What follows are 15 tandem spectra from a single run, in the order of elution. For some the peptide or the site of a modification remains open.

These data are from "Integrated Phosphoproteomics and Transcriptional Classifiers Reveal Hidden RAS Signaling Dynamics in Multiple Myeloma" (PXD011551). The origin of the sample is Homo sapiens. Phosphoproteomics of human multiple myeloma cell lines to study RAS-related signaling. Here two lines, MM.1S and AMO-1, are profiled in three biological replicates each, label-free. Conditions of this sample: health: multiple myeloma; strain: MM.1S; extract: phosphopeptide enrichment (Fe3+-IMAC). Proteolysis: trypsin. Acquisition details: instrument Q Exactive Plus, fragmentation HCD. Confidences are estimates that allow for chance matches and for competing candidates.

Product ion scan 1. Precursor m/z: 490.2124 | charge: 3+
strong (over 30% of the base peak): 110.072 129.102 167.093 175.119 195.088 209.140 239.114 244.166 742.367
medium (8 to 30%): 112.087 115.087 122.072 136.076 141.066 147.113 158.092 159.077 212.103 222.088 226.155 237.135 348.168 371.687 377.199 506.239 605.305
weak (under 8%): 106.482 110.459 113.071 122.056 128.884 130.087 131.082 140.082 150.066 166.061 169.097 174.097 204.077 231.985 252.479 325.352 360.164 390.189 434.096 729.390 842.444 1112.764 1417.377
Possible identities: not identified

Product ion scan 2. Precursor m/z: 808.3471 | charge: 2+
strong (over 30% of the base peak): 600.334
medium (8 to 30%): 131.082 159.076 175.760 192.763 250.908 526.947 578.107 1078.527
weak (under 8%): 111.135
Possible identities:
#1 SATDGNTS(ph)TTPPTSAK (15%)
#2 SATDGNTSTT(ph)PPTSAK (15%)
#3 SATDGNT(ph)STTPPTSAK (10%)
#4 SAT(ph)DGNTSTTPPTSAK (5%)
Explained peaks, assuming the first: {"y6": 600.334, "b2": 159.076, "a2": 131.082}

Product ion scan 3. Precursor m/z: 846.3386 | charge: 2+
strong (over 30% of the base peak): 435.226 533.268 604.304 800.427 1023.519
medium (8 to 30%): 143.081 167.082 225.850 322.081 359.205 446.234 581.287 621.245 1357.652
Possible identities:
#1 AASSSS(ph)PGS(ph)PVASSPSR (60%)
#2 AASSS(ph)SPGS(ph)PVASSPSR (15%)
#3 AASS(ph)SSPGS(ph)PVASSPSR (10%)
#4 AAS(ph)SSSPGS(ph)PVASSPSR (10%)
Source protein: Golgi-specific brefeldin A-resistance guanine nucleotide exchange factor 1 (GBF1, Q92538)
Explained peaks, assuming the first: {"y3": 359.205, "y4": 446.234, "y5": 533.268, "y6": 604.304, "y8": 800.427, "b2": 143.081, "y9-H3PO4 2+": 435.226, "y11-H3PO4": 1023.519, "int. S(ph)PG": 322.081}

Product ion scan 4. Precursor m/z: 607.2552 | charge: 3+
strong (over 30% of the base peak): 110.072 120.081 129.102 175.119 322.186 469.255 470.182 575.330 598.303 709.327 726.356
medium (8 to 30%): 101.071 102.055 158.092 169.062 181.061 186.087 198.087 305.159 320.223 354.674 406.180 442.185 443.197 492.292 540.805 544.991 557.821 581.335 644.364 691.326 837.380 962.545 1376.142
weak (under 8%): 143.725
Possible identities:
#1 ANM(ox)HIS(ph)ESQQEFFR (60%)
#2 ANM(ox)HISES(ph)QQEFFR (40%)
Source protein: Uncharacterized protein C1orf21 (C1orf21, Q9H246)
Explained peaks, assuming the first: {"y1": 175.119, "y2": 322.186, "y3": 469.255, "y4": 598.303, "y5": 726.356, "b2": 186.087, "b4": 470.182, "y2-NH3": 305.159, "y5-NH3": 709.327, "y5-H2O 2+": 354.674, "b2-NH3": 169.062, "b4-CH4SO": 406.180, "a2": 158.092, "a4": 442.185, "immonium Q": 101.071, "immonium E": 102.055, "immonium H": 110.072, "immonium F": 120.081}

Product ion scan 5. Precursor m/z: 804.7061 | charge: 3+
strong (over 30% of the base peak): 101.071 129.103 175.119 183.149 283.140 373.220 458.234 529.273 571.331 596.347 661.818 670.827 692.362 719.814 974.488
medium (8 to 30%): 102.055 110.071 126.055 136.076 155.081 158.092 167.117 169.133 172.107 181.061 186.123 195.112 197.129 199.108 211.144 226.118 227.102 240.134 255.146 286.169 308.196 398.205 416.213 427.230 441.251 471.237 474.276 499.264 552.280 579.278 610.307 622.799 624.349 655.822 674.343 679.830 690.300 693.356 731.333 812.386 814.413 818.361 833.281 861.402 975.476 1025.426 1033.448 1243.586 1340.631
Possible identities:
#1 TGKEYIPGQPPLSQSSDSS(ph)PTR (80%)
#2 TGKEYIPGQPPLSQSSDS(ph)SPTR (15%)
Source protein: Bifunctional glutamate/proline--tRNA ligase (EPRS1, P07814)
Explained peaks, assuming the first: {"y1": 175.119, "y3": 373.220, "y13 2+": 719.814, "b4": 416.213, "b5": 579.278, "b6": 692.362, "b9": 974.488, "y1-NH3": 158.092, "y5-H3PO4": 529.273, "y7-H3PO4": 731.333, "y8-H3PO4": 818.361, "y10-H3PO4": 1033.448, "y12-H3PO4": 1243.586, "y13-H3PO4 2+": 670.827, "b4-H2O": 398.205, "int. PGQ": 283.140, "int. PPL": 308.196, "immonium Q": 101.071, "immonium E": 102.055, "immonium Y": 136.076}

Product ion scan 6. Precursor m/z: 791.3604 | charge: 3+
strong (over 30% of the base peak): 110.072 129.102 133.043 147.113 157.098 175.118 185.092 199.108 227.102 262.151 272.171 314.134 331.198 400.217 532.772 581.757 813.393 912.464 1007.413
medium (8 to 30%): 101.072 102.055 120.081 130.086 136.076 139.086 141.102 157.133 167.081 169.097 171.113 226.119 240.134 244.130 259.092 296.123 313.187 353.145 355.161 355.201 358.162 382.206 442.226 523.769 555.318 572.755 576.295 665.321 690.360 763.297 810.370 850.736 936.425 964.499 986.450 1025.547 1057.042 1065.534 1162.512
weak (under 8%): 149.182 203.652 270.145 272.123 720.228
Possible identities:
#1 SPEKIEEVLSPEGS(ph)PSKS(ph)PSK (85%)
#2 SPEKIEEVLSPEGSPS(ph)KS(ph)PSK (5%)
Theoretical neutral mass: 2371.0597 Da
Error: -0.1 ppm
Cleavages seen: 10 of 20
Source protein: Gamma-adducin (ADD3, Q9UEY8)
Explained peaks, assuming the first: {"y1": 147.113, "y3": 331.198, "y7": 810.370, "b2": 185.092, "b3": 314.134, "b4": 442.226, "b5": 555.318, "b7": 813.393, "b8": 912.464, "b9": 1025.547, "y1-H2O": 129.102, "y1-NH3": 130.086, "y3-H2O": 313.187, "y4-H3PO4": 400.217, "y9-H3PO4": 936.425, "y11-H3PO4": 1162.512, "y11-H3PO4 2+": 581.757, "b2-H2O": 167.081, "b3-H2O": 296.123, "a2": 157.098, "int. EEV": 358.162, "immonium E": 102.055}

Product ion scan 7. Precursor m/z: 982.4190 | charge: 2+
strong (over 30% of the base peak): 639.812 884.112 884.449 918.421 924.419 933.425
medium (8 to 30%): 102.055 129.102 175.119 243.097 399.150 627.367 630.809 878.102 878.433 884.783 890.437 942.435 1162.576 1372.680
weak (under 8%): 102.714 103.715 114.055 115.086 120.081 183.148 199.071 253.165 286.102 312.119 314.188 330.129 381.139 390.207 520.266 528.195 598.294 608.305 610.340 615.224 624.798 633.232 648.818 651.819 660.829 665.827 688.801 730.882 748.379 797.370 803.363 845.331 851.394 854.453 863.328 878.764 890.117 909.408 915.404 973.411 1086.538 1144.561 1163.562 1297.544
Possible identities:
#1 (ac)-AESSESFTMASS(ph)PAQRR (90%)
#2 (ac)-AESSESFTMAS(ph)SPAQRR (5%)
Theoretical neutral mass: 1962.8143 Da
Error: +4.7 ppm
Cleavages seen: 6 of 16
Source protein: DNA replication licensing factor MCM2 (MCM2, P49736)
Explained peaks, assuming the first: {"y1": 175.119, "y5": 627.367, "b1": 114.055, "b2": 243.097, "b3": 330.129, "b6": 633.232, "y5-NH3": 610.340, "y8-H3PO4": 854.453, "y10-H3PO4": 1086.538, "y12-H3PO4 2+": 660.829, "b3-H2O": 312.119, "b4-H2O": 399.150, "b5-H2O": 528.195, "b6-H2O": 615.224, "prec-H3PO4 2+": 933.425, "prec-H2O 2+": 973.411, "immonium E": 102.055, "immonium F": 120.081}

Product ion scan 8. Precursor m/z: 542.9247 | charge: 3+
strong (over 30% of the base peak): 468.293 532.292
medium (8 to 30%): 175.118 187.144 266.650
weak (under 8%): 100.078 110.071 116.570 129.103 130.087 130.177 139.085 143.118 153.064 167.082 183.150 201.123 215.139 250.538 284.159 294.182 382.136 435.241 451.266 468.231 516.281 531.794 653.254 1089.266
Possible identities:
#1 TIS(ph)PSTSNNIPLM(ox)R (85%)
Theoretical neutral mass: 1625.7484 Da
Error: +2.4 ppm
Cleavages seen: 5 of 13
Explained peaks: {"y1": 175.118, "y3": 435.241, "y4": 532.292, "y4 2+": 266.650, "b2": 215.139, "b3": 382.136, "y4-CH4SO": 468.293, "b3-H3PO4": 284.159, "a2": 187.144}

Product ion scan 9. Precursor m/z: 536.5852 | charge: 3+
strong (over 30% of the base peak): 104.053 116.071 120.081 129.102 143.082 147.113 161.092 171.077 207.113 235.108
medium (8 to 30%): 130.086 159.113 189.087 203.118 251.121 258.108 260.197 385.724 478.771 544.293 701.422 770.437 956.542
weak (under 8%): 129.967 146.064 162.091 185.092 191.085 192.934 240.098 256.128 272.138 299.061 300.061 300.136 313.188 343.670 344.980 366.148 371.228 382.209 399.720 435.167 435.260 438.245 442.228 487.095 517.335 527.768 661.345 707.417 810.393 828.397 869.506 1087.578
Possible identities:
#1 STSFMSVS(ph)PSKEIK (99%)
Theoretical neutral mass: 1606.7314 Da
Error: +1.5 ppm
Cleavages seen: 6 of 13
Source protein: DEP domain-containing mTOR-interacting protein (DEPTOR, Q8TB45)
Explained peaks: {"y1": 147.113, "y2": 260.197, "y4": 517.335, "y6": 701.422, "y9 2+": 527.768, "b2": 189.087, "y1-H2O": 129.102, "y1-NH3": 130.086, "y3-H2O": 371.228, "y7-H3PO4": 770.437, "y7-H3PO4 2+": 385.724, "y8-H3PO4": 869.506, "y8-H3PO4 2+": 435.260, "y9-H3PO4": 956.542, "y9-H3PO4 2+": 478.771, "y10-H3PO4": 1087.578, "y10-H3PO4 2+": 544.293, "y12-H3PO4 2+": 661.345, "b2-H2O": 171.077, "b3-H2O": 258.108, "a2": 161.092, "int. PS": 185.092, "int. SF-CO": 207.113, "int. SF": 235.108, "int. PSK": 313.188, "int. SFM": 366.148, "int. PSKE": 442.228, "immonium M": 104.053, "immonium F": 120.081}

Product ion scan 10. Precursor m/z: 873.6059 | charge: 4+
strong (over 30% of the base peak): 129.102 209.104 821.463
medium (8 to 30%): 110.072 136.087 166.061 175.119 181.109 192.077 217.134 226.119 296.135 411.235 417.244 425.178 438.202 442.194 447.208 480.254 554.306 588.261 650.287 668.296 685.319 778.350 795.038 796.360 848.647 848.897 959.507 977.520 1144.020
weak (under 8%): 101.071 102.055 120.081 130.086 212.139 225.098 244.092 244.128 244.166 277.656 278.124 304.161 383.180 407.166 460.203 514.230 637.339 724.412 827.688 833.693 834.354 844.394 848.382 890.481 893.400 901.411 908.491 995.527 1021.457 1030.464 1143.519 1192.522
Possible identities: no confident match

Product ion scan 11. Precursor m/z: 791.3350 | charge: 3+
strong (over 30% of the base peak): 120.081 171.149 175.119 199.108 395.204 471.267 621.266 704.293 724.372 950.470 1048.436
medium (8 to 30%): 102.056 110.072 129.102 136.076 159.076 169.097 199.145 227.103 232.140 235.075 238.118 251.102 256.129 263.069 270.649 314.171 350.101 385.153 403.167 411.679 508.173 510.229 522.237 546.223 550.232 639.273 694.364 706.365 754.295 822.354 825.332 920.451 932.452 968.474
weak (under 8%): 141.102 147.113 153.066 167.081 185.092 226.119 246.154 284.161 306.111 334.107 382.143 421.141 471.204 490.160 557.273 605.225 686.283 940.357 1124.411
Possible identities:
#1 SAM(ox)DSPVPASM(ox)FAPEPSS(ph)PGAAR (90%)
#2 SAM(ox)DSPVPASM(ox)FAPEPS(ph)SPGAAR (5%)
Theoretical neutral mass: 2370.9862 Da
Error: -1.3 ppm
Cleavages seen: 11 of 22
Source protein: GTP-binding protein 1 (GTPBP1, O00178)
Explained peaks, assuming the first: {"y1": 175.119, "y2": 246.154, "y5": 471.267, "y8": 822.354, "y8 2+": 411.679, "y10": 1048.436, "b2": 159.076, "b3": 306.111, "b4": 421.141, "b5": 508.173, "b6": 605.225, "b7": 704.293, "y6-H3PO4 2+": 270.649, "y8-H3PO4": 724.372, "y8-NH3 2+": 403.167, "y10-H3PO4": 950.470, "b5-H2O": 490.160, "b7-H2O": 686.283, "int. PA-CO": 141.102, "int. SP-H2O": 167.081, "int. PA": 169.097, "int. SP": 185.092, "int. PE-CO": 199.108, "int. PGA": 226.119, "int. PE": 227.103, "int. SM(ox)": 235.075, "int. PAS-H2O": 238.118, "int. PAS": 256.129, "int. M(ox)D": 263.069, "int. SPV": 284.161, "int. AM(ox)D": 334.107, "int. M(ox)DS": 350.101, "int. SM(ox)F": 382.143, "int. PASM(ox)F": 550.232, "int. PASM(ox)FA": 621.266, "immonium E": 102.056, "immonium F": 120.081}

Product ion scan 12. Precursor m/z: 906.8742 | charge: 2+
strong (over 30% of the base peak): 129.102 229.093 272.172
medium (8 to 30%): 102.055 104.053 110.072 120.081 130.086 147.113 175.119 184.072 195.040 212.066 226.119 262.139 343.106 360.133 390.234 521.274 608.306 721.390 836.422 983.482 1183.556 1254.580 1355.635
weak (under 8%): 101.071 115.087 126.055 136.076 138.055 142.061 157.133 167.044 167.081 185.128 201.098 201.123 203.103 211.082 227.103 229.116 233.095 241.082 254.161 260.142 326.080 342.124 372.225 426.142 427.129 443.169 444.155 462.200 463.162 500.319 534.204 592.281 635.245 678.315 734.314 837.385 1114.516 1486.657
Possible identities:
#1 NNMTAS(ph)MFDLSMKDK (99%)
Theoretical neutral mass: 1811.7293 Da
Error: +2.5 ppm
Cleavages seen: 11 of 14
Explained peaks: {"y1": 147.113, "y2": 262.139, "y3": 390.234, "y4": 521.274, "y5": 608.306, "y6": 721.390, "y7": 836.422, "y8": 983.482, "y9": 1114.516, "b2": 229.093, "b3": 360.133, "y1-H2O": 129.102, "y1-NH3": 130.086, "y3-H2O": 372.225, "y10-H3PO4": 1183.556, "y10-H3PO4 2+": 592.281, "y11-H3PO4": 1254.580, "y12-H3PO4": 1355.635, "y12-H3PO4 2+": 678.315, "b2-H2O": 211.082, "b2-NH3": 212.066, "b3-H2O": 342.124, "b3-NH3": 343.106, "b4-H2O": 443.169, "b4-NH3": 444.155, "a2": 201.098, "int. LS": 201.123, "int. DL": 229.116, "int. MT": 233.095, "int. MK": 260.142, "int. SMKD": 462.200, "immonium M": 104.053, "immonium F": 120.081}

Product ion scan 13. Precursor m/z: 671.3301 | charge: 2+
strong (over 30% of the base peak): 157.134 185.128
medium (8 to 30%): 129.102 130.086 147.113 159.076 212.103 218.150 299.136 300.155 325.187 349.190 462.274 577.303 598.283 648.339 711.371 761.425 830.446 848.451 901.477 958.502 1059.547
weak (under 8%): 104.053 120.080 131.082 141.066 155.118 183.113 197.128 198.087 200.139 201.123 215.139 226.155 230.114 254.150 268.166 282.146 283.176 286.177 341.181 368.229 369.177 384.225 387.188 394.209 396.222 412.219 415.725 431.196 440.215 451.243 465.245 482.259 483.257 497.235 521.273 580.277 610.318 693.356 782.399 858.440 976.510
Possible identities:
#1 AITGAS(ph)LADIMAK (95%)
Theoretical neutral mass: 1340.6411 Da
Error: +3.4 ppm
Cleavages seen: 9 of 12
Source protein: Large ribosomal subunit protein eL24 (RPL24, P83731)
Explained peaks: {"y1": 147.113, "y2": 218.150, "y3": 349.190, "y4": 462.274, "y5": 577.303, "y6": 648.339, "y7": 761.425, "b2": 185.128, "b3": 286.177, "y1-H2O": 129.102, "y1-NH3": 130.086, "y2-H2O": 200.139, "y2-NH3": 201.123, "y8-H3PO4": 830.446, "y8-H3PO4 2+": 415.725, "y9-H3PO4": 901.477, "y9-H3PO4 2+": 451.243, "y10-H3PO4": 958.502, "y11-H3PO4": 1059.547, "b3-H2O": 268.166, "b4-H2O": 325.187, "b5-H2O": 396.222, "b6-H3PO4": 483.257, "b9-H3PO4": 782.399, "a2": 157.134, "int. TG-CO": 131.082, "int. TG-H2O": 141.066, "int. TG": 159.076, "int. IT-H2O": 197.128, "int. TGA-H2O": 212.103, "int. IT": 215.139, "int. TGA": 230.114, "int. LAD": 300.155, "int. ADIM": 431.196, "immonium M": 104.053}

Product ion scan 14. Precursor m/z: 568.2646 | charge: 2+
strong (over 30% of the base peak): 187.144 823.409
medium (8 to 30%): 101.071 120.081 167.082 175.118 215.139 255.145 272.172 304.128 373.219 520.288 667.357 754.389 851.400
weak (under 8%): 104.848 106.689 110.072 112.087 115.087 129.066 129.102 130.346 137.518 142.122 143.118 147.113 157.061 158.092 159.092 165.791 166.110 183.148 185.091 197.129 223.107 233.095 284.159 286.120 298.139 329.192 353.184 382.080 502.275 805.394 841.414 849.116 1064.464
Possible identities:
#1 TLS(ph)SFFTPR (98%)
Theoretical neutral mass: 1134.5111 Da
Error: +3.1 ppm
Cleavages seen: 7 of 8
Source protein: DNA ligase 1 (LIG1, P18858)
Explained peaks: {"y1": 175.118, "y2": 272.172, "y3": 373.219, "y4": 520.288, "y5": 667.357, "y6": 754.389, "b2": 215.139, "y1-NH3": 158.092, "y2-NH3": 255.145, "y4-H2O": 502.275, "y7-H3PO4": 823.409, "b2-H2O": 197.129, "b3-H3PO4": 284.159, "a2": 187.144, "immonium R-NH3": 112.087, "immonium F": 120.081}

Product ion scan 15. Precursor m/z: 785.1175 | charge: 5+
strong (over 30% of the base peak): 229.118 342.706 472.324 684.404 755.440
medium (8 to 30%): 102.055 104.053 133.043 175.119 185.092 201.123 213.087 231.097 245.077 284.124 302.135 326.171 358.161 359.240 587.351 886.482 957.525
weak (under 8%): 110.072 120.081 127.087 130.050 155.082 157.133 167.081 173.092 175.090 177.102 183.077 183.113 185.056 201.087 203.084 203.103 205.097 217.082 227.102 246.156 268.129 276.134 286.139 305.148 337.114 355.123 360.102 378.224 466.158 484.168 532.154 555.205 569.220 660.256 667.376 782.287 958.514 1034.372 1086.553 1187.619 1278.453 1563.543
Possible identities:
#1 IDEPST(ph)PYHSMMGDDEDAC(cam)SDTEATEAMAPDILAR (35%)
#2 IDEPSTPYHS(ph)MMGDDEDAC(cam)SDTEATEAMAPDILAR (15%)
#3 IDEPS(ph)TPYHSMMGDDEDAC(cam)SDTEATEAMAPDILAR (15%)
#4 IDEPSTPYHSMMGDDEDAC(cam)S(ph)DTEATEAMAPDILAR (10%)
Explained peaks, assuming the first: {"y1": 175.119, "y2": 246.156, "y3": 359.240, "y4": 472.324, "y5": 587.351, "y6": 684.404, "y6 2+": 342.706, "y7": 755.440, "y7 2+": 378.224, "y8": 886.482, "y9": 957.525, "y10": 1086.553, "y11": 1187.619, "b2": 229.118, "b3": 358.161, "y6-NH3": 667.376, "a2": 201.123, "int. AT-H2O": 155.082, "int. PS-H2O": 167.081, "int. AT": 173.092, "int. AM-CO": 175.090, "int. EA-H2O": 183.077, "int. PS": 185.092, "int. EA": 201.087, "int. AM": 203.084, "int. TE-CO": 203.103, "int. PD": 213.087, "int. DT": 217.082, "int. EP": 227.102, "int. TE": 231.097, "int. DE": 245.077, "int. APD": 284.124, "int. TEA": 302.135, "int. PDI": 326.171, "int. DDE": 360.102, "immonium E": 102.055, "immonium M": 104.053, "immonium H": 110.072, "immonium C(cam)": 133.043}